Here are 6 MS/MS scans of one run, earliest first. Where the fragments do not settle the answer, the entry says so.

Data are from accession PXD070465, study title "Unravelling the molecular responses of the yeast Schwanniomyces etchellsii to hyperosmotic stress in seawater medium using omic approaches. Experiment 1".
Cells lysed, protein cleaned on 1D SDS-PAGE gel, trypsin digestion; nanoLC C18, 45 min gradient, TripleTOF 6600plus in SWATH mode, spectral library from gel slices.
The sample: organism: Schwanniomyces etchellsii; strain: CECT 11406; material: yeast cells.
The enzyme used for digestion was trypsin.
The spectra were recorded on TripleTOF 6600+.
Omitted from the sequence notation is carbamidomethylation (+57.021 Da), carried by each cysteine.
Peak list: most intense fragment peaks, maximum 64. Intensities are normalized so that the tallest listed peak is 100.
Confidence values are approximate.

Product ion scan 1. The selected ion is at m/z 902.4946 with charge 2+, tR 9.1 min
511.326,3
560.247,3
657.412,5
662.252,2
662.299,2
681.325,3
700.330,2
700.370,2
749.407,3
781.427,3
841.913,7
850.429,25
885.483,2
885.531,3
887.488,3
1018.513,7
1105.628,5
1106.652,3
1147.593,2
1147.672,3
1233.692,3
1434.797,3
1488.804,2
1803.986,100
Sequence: IEKAEQGYVEPSVVKK
Conf.: fairly confident, 90%
What each peak is:
657.412: y6
885.531: y8
1105.628: y10
1233.692: y11
781.427: y14++
1018.513: b9

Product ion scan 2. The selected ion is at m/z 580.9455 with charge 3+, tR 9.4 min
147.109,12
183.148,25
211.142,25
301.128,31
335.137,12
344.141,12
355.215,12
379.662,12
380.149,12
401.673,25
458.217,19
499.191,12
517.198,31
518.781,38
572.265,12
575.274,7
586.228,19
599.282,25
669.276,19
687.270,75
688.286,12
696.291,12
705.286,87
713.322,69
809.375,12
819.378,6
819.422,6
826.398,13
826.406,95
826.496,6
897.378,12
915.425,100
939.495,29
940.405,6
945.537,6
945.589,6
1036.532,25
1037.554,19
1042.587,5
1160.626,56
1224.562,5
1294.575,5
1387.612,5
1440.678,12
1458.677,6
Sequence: HYSESTPLINEDHAK
Conf.: confident, 99%
What each peak is:
355.215: y3
599.282: y5
713.322: y6
826.406: y7
939.495: y8
1036.532: y9
518.781: y9++
1440.678: y13
301.128: b2
517.198: b4
705.286: b6
401.673: b7++
915.425: b8
458.217: b8++
696.291: y6-NH3
809.375: y7-NH3
499.191: b4-H2O
586.228: b5-H2O
687.270: b6-H2O
344.141: b6-H2O++
575.274: precursor-NH3+++
380.149: int YSE

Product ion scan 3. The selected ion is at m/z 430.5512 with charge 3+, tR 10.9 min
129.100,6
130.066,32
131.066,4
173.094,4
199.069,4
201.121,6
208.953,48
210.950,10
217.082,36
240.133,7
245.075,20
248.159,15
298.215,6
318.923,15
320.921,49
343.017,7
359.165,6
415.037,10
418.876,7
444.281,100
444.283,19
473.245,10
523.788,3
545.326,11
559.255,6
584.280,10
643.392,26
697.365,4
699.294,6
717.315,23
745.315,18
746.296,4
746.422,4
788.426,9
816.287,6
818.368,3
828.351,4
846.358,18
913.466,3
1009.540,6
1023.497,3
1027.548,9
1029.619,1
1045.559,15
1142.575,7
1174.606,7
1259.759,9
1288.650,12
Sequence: DEEKGWTPVTK
Conf.: confident, 99%
What each peak is:
248.159: y2
444.281: y4
545.326: y5
788.426: y7
1045.559: y9
1174.606: y10
245.075: b2
745.315: b6
846.358: b7
1027.548: y9-H2O
828.351: b7-H2O
217.082: a2
717.315: a6
818.368: a7
201.121: int VT
473.245: int KGWT

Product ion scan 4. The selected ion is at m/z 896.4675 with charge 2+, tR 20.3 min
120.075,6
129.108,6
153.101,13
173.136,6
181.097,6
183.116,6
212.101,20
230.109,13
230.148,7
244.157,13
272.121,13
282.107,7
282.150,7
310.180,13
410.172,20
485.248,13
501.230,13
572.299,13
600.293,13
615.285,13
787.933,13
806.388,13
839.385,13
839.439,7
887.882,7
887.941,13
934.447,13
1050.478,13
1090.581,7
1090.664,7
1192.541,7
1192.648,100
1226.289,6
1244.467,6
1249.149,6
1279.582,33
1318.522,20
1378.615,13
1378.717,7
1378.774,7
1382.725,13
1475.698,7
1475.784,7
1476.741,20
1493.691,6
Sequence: SSAAPSVPSFPSAPPPAPK
Conf.: tentative, 60%
What each peak is:
1192.648: y12
1378.717: y14
1475.784: y15
501.230: b6
600.293: b7
572.299: a7
887.941: precursor-NH3++

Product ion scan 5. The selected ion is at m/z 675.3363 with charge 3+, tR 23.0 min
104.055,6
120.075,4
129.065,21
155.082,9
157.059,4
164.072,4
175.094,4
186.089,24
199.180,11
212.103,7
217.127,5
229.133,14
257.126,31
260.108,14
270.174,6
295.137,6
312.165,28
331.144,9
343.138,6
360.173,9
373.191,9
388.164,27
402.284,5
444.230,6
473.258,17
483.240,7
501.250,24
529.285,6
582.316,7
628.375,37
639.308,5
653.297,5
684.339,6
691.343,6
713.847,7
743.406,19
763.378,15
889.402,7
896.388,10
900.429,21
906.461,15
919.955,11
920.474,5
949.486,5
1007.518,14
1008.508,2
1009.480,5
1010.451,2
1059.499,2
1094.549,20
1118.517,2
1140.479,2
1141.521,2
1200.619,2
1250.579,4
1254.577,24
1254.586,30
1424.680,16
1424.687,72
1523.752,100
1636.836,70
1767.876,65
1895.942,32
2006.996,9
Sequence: GAGAMIVGICSTYDPEKVR
Conf.: confident, 99%
What each peak is:
402.284: y3
628.375: y5
743.406: y6
906.461: y7
1007.518: y8
1094.549: y9
1254.577: y10
684.339: y11++
1424.687: y12
1523.752: y13
1636.836: y14
1767.876: y15
919.955: y16++
1895.942: y17
129.065: b2
186.089: b3
257.126: b4
388.164: b5
501.250: b6
1118.517: b12
483.240: b6-H2O
582.316: b7-H2O
360.173: a5
473.258: a6
260.108: int GAM
331.144: int GIC
373.191: int GAMI
104.055: imm. M

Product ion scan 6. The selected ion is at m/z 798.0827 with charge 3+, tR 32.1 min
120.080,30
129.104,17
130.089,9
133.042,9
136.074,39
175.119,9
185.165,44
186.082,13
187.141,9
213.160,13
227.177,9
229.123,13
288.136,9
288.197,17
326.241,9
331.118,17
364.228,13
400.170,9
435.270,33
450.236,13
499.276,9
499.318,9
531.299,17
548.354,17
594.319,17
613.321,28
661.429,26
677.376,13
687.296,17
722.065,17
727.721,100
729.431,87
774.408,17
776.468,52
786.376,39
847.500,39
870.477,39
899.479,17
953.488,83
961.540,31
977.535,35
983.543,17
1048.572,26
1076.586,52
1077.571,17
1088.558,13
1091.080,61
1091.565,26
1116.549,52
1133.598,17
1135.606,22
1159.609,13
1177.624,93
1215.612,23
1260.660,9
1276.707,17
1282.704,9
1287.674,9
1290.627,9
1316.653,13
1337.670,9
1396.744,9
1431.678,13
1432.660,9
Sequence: IIHLGATSCYVTDNADLIFLR
Conf.: confident, 99%
What each peak is:
175.119: y1
435.270: y3
548.354: y4
661.429: y5
776.468: y6
847.500: y7
961.540: y8
1076.586: y9
1177.624: y10
1276.707: y11
227.177: b2
364.228: b3
953.488: b9
1116.549: b10
1215.612: b11
1316.653: b12
1431.678: b13
1159.609: y10-H2O
1088.558: a10
120.080: imm. F
133.042: imm. C(cam)
136.074: imm. Y